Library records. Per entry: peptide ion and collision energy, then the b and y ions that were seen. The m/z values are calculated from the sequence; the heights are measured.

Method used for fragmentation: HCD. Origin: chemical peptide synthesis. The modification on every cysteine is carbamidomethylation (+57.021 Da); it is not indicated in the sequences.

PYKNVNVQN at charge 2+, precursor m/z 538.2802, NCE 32
<pre>
(133.06 76) "y1"
(261.12 88) "b2"
(358.69 20) "b6++"
(389.22 26) "b3"
(408.22 52) "y7++"
(472.25 25) "b8++"
(503.26 28) "b4"
(602.33 58) "b5"
(716.37 57) "b6"
(815.44 100) "y7"
(943.50 19) "b8"
(978.50 25) "y8"
</pre>

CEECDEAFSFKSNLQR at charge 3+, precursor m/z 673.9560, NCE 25
<pre>
(290.08 23) "b2"
(373.22 1) "y6++"
(419.12 8) "b3"
(446.75 2) "y7++"
(490.27 8) "y8++"
(530.30 1) "y4"
(563.80 6) "y9++"
(599.32 13) "y10++"
(617.34 7) "y5"
(663.84 12) "y11++"
(721.36 22) "y12++"
(745.43 4) "y6"
(801.37 50) "y13++"
(865.89 100) "y14++"
(892.50 2) "y7"
(894.26 2) "b7"
(930.42 16) "y15++"
(979.53 5) "y8"
(1197.64 1) "y10"
</pre>

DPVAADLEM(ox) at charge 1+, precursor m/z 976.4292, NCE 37
<pre>
(166.05 31) "y1"
(213.09 79) "b2"
(295.10 13) "y2"
(312.16 100) "b3"
(383.19 69) "b4"
(408.18 3) "y3"
(454.23 32) "b5"
(569.26 22) "b6"
(682.34 3) "b7"
</pre>

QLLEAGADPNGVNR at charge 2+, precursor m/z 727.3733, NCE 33
<pre>
(175.12 7) "y1"
(242.15 20) "b2"
(289.16 4) "y2"
(355.23 13) "b3"
(388.23 2) "y3"
(445.25 4) "y4"
(484.28 4) "b4"
(485.74 1) "y10++"
(555.31 6) "b5"
(559.29 1) "y5"
(656.35 100) "y6"
(771.37 10) "y7"
(798.40 1) "b8"
(842.41 5) "y8"
(899.43 28) "y9"
(970.47 26) "y10"
(1099.51 18) "y11"
(1212.60 18) "y12"
</pre>

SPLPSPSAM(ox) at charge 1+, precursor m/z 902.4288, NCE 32
<pre>
(166.05 7) "y1"
(185.09 21) "b2"
(237.09 12) "y2"
(298.18 15) "b3"
(324.12 5) "y3"
(421.18 100) "y4"
(482.26 10) "b5"
(508.21 13) "y5"
(605.26 77) "y6"
(718.34 6) "y7"
(737.38 6) "b8"
</pre>